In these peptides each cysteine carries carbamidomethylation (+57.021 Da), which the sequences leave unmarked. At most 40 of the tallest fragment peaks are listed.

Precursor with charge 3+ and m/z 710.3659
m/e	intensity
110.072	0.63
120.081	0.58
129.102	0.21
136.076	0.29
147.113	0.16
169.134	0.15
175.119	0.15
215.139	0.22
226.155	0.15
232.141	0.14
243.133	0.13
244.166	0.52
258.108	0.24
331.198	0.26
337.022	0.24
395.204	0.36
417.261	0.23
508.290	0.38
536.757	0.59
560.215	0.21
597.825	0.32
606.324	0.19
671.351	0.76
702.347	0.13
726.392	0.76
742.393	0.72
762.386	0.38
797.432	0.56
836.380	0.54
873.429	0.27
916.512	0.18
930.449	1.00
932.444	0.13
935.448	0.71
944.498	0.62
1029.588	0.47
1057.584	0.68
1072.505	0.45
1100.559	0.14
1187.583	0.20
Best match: RFLPPDAFIHVDDFQSPK
Confidence: very strong, 99%
Neutral mass: 2128.076 Da
Labelled peaks:
b6: 726.392
y8: 935.448
b9: 1057.584
imm(H): 110.072
b8: 944.498
y9++: 536.757
imm(F): 120.081
b7: 797.432
y7: 836.380
y2: 244.166
a9: 1029.588
y9: 1072.505
b13++: 762.386
b10++: 597.825
y3: 331.198
b3: 417.261
y1-H2O: 129.102
y5: 606.324
y1: 147.113
y2-H2O: 226.155
y12++: 702.347

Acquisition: The sample comes from Homo sapiens. Fragmentation by HCD.